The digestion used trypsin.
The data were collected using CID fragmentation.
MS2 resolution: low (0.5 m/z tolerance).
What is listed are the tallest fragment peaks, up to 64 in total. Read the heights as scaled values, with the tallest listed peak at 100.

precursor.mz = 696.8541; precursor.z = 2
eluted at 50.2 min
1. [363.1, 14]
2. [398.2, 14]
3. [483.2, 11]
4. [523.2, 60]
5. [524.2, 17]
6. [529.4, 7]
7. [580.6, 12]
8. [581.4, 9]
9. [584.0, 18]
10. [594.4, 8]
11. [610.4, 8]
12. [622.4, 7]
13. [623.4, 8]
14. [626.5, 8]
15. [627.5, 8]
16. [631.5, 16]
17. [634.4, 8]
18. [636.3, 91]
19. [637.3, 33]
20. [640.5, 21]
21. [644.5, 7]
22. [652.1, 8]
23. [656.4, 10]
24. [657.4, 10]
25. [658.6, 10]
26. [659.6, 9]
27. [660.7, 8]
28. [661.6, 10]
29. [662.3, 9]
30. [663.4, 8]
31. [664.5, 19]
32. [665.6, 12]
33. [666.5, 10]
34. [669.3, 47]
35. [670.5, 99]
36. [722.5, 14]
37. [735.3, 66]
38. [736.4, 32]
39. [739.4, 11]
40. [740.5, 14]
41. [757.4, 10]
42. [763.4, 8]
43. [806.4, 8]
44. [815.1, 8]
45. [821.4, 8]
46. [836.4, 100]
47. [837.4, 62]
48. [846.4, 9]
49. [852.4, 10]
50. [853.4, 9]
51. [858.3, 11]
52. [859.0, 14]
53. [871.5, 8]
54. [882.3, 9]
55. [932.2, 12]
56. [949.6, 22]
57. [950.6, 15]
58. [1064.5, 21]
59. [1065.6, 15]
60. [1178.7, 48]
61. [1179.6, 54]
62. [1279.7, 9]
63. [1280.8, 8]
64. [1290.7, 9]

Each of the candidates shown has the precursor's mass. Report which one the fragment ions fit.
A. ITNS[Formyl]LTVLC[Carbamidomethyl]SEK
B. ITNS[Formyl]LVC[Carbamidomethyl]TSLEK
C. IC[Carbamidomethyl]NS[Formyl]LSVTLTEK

A, i.e. ITNS[Formyl]LTVLC[Carbamidomethyl]SEK.

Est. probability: 85%
Interpreted peaks:
- 363.1: y3
- 523.2: y4
- 524.2: y4 13C
- 529.4: a5
- 636.3: y5
- 637.3: y5 13C
- 640.5: y11^2 or b6-18
- 735.3: y6
- 736.4: y6 13C
- 739.4: b7-18
- 757.4: b7
- 836.4: y7
- 837.4: y7 13C
- 852.4: b8-18
- 949.6: y8
- 950.6: y8 13C
- 1064.5: y9
- 1065.6: y9 13C
- 1178.7: y10
- 1279.7: y11
- 1280.8: y11 13C